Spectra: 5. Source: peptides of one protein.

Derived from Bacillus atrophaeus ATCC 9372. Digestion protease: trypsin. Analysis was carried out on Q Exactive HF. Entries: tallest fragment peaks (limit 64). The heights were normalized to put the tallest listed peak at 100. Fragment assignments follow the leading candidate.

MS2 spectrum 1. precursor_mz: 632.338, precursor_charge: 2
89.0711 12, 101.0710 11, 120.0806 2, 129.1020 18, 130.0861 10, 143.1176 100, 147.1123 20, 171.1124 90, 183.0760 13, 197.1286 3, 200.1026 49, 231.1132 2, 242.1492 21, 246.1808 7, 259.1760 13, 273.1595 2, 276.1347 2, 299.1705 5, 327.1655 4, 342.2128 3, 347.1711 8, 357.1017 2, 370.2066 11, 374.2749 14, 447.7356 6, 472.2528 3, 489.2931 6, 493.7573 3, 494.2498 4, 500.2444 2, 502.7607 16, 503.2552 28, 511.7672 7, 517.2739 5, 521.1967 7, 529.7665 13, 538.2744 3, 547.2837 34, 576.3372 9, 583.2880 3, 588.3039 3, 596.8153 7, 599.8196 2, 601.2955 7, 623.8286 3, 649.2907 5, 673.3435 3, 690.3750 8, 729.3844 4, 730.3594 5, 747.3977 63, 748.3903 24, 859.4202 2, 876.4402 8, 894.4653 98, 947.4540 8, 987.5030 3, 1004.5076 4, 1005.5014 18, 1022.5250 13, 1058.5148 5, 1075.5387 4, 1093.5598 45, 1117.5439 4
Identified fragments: 147.1123 -> y1; 246.1808 -> y2; 374.2749 -> y3; 576.3372 -> y5; 690.3750 -> y6; 747.3977 -> y7; 894.4653 -> y8; 447.7356 -> y8^2+; 1022.5250 -> y9; 511.7672 -> y9^2+; 1093.5598 -> y10; 547.2837 -> y10^2+; 596.8153 -> y11^2+; 171.1124 -> b2; 242.1492 -> b3; 370.2066 -> b4; 517.2739 -> b5; 129.1020 -> y1-18; 130.0861 -> y1-17; 673.3435 -> y6-17; 729.3844 -> y7-18; 1004.5076 -> y9-18; 1005.5014 -> y9-17; 502.7607 -> y9-18^2+; 503.2552 -> y9-17^2+; 538.2744 -> y10-18^2+; 588.3039 -> y11-17^2+; 500.2444 -> b5-17; 143.1176 -> a2; 342.2128 -> a4; 623.8286 -> prec-17^2+; 200.1026 -> internal-AQ; 276.1347 -> internal-QF; 299.1705 -> internal-VAQ; 347.1711 -> internal-AQF; 101.0710 -> imm(Q); 120.0806 -> imm(F)
Match: AVAQFGNSDKVK (secure)

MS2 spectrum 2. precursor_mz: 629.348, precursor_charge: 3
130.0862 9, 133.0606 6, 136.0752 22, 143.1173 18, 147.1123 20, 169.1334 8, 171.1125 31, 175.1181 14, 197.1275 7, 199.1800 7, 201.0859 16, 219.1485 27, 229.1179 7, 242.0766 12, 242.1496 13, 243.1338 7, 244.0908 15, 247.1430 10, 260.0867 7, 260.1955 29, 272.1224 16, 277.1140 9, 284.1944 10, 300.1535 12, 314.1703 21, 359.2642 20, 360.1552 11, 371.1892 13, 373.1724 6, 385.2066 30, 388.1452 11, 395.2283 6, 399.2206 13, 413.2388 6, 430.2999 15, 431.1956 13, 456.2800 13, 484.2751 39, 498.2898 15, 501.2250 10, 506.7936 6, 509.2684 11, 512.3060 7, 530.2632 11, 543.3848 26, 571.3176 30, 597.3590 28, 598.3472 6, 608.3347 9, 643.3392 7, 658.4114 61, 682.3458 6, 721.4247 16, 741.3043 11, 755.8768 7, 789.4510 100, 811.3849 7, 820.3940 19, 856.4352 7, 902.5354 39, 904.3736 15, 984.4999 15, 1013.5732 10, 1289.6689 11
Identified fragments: 147.1123 -> y1; 260.1955 -> y2; 359.2642 -> y3; 430.2999 -> y4; 543.3848 -> y5; 658.4114 -> y6; 789.4510 -> y7; 395.2283 -> y7^2+; 902.5354 -> y8; 1289.6689 -> y12; 171.1125 -> b2; 242.1496 -> b3; 371.1892 -> b4; 484.2751 -> b5; 597.3590 -> b6; 856.4352 -> b9; 984.4999 -> b10; 130.0862 -> y1-17; 1013.5732 -> y9-17; 506.7936 -> y9-18^2+; 143.1173 -> a2; 456.2800 -> a5; 201.0859 -> internal-AE; 229.1179 -> internal-DL; 242.0766 -> internal-GSD-18; 243.1338 -> internal-EL; 244.0908 -> internal-DQ; 260.0867 -> internal-GSD; 272.1224 -> internal-AAE; 284.1944 -> internal-LIG; 300.1535 -> internal-DLA; 314.1703 -> internal-AEL; 360.1552 -> internal-LMD; 373.1724 -> internal-IGSD; 385.2066 -> internal-AAEL; 388.1452 -> internal-GSDQ; 399.2206 -> internal-DLAV; 413.2388 -> internal-ELIG; 431.1956 -> internal-MDLA
Match: VAAELIGSDQLMDLAVLK (secure)

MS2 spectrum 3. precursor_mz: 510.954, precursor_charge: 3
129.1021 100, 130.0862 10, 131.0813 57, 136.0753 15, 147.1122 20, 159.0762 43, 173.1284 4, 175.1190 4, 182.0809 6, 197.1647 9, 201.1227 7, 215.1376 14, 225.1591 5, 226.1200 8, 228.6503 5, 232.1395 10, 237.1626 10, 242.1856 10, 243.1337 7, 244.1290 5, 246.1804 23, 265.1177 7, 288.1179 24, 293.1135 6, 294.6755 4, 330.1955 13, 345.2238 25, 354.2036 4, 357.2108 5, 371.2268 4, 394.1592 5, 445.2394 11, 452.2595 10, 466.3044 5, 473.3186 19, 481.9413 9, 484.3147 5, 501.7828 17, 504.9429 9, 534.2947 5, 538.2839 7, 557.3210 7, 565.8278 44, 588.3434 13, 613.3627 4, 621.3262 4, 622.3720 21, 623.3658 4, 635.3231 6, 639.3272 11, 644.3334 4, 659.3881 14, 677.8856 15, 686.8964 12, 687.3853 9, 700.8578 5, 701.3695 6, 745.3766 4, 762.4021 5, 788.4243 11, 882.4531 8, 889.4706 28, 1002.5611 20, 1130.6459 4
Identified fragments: 175.1190 -> y1; 232.1395 -> y2; 345.2238 -> y3; 473.3186 -> y4; 237.1626 -> y4^2+; 588.3434 -> y5; 294.6755 -> y5^2+; 659.3881 -> y6; 330.1955 -> y6^2+; 788.4243 -> y7; 889.4706 -> y8; 445.2394 -> y8^2+; 1002.5611 -> y9; 501.7828 -> y9^2+; 1130.6459 -> y10; 565.8278 -> y10^2+; 622.3720 -> y11^2+; 686.8964 -> y12^2+; 481.9413 -> y13^3+; 159.0762 -> b2; 288.1179 -> b3; 228.6503 -> y4-17^2+; 557.3210 -> y10-17^2+; 613.3627 -> y11-18^2+; 677.8856 -> y12-18^2+; 131.0813 -> a2; 504.9429 -> prec-18^3+; 215.1376 -> internal-LT; 243.1337 -> internal-EI; 244.1290 -> internal-DK; 357.2108 -> internal-DKL; 484.3147 -> internal-EIKL
Match: SAEIKLTEADKLGR (secure)
Probably mixed in: KIEYLDKTYEVK/3 at m/z 510.28, with 147.1122 -> y1; 242.1856 -> b2; 246.1804 -> y2; 371.2268 -> b3; 534.2947 -> b4; 538.2839 -> y4; 762.4021 -> b6; 882.4531 -> y7

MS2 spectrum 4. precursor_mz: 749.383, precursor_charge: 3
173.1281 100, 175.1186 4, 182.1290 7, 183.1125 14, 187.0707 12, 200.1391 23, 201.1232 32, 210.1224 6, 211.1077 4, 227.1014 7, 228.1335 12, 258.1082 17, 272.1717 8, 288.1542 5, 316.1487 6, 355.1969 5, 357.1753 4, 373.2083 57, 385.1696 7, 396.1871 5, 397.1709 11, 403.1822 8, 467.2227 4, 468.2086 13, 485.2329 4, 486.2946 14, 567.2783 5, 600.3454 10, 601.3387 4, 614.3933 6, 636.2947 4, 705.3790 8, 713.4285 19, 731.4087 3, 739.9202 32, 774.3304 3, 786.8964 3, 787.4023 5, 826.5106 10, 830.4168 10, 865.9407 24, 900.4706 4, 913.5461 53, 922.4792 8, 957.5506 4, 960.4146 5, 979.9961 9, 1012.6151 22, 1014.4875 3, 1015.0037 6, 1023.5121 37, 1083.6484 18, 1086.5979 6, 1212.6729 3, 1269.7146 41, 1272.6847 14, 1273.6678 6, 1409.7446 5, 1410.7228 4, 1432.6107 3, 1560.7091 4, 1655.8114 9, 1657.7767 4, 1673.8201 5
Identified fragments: 373.2083 -> y3; 486.2946 -> y4; 614.3933 -> y5; 957.5506 -> y8; 1086.5979 -> y9; 1272.6847 -> y10; 1409.7446 -> y11; 705.3790 -> y11^2+; 786.8964 -> y12^2+; 830.4168 -> y13^2+; 865.9407 -> y14^2+; 922.4792 -> y15^2+; 979.9961 -> y16^2+; 1023.5121 -> y17^2+; 201.1232 -> b2; 288.1542 -> b3; 403.1822 -> b4; 355.1969 -> y3-18; 1014.4875 -> y17-18^2+; 1015.0037 -> y17-17^2+; 183.1125 -> b2-18; 385.1696 -> b4-18; 636.2947 -> b11-18^2+; 173.1281 -> a2; 227.1014 -> internal-PE; 316.1487 -> internal-LSD; 787.4023 -> y12^2+ isotope
Match: SLSDIASYHWEETLKLPEK (secure)
Probably mixed in: QVGEAVSILNLTPR/2 at m/z 748.93, with 175.1186 -> y1; 228.1335 -> b2; 272.1717 -> y2; 485.2329 -> b5; 600.3454 -> y5; 713.4285 -> y6; 826.5106 -> y7; 913.5461 -> y8; 1012.6151 -> y9; 1083.6484 -> y10; 1269.7146 -> y12

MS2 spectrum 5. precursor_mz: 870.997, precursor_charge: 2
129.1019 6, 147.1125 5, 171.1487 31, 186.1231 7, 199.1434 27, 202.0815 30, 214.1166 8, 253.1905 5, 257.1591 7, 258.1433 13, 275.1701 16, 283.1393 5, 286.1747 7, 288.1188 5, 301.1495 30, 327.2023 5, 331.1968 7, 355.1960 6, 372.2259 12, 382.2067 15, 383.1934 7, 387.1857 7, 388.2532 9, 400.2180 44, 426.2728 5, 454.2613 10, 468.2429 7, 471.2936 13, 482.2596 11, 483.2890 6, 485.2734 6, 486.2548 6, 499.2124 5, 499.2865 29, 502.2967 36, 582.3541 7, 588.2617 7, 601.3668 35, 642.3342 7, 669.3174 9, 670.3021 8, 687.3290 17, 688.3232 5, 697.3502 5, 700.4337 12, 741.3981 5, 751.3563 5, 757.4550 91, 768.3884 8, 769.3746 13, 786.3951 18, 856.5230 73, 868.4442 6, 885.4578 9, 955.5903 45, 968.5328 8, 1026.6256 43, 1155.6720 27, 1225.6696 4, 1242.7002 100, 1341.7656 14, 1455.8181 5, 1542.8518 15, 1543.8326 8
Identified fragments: 147.1125 -> y1; 275.1701 -> y2; 388.2532 -> y3; 502.2967 -> y4; 601.3668 -> y5; 700.4337 -> y6; 757.4550 -> y7; 856.5230 -> y8; 955.5903 -> y9; 1026.6256 -> y10; 1155.6720 -> y11; 1242.7002 -> y12; 1341.7656 -> y13; 1455.8181 -> y14; 1542.8518 -> y15; 199.1434 -> b2; 286.1747 -> b3; 400.2180 -> b4; 499.2865 -> b5; 786.3951 -> b8; 885.4578 -> b9; 129.1019 -> y1-18; 257.1591 -> y2-18; 258.1433 -> y2-17; 485.2734 -> y4-17; 1225.6696 -> y12-17; 382.2067 -> b4-18; 383.1934 -> b4-17; 482.2596 -> b5-17; 697.3502 -> b7-18; 768.3884 -> b8-18; 769.3746 -> b8-17; 868.4442 -> b9-17; 171.1487 -> a2; 372.2259 -> a4; 471.2936 -> a5; 186.1231 -> internal-NV-28; 202.0815 -> internal-SN; 214.1166 -> internal-NV; 283.1393 -> internal-VSN-18; 288.1188 -> internal-SEA; 301.1495 -> internal-VSN; 327.2023 -> internal-VNI; 387.1857 -> internal-VSEA; 426.2728 -> internal-VVNI
Match: VVSNVSEAVVGVVNIQK (secure)

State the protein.
Membrane serine protease Do (BATR1942_18270, A0ABN3ZEK9).

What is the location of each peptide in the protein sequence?
VVSNVSEAVVGVVNIQK (79-95), VAAELIGSDQLMDLAVLK (145-162), AVAQFGNSDKVK (170-181), SLSDIASYHWEETLKLPEK (301-319), SAEIKLTEADKLGR (385-398).

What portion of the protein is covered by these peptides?
The peptides cover 80 of the 398 residues, i.e. 20%.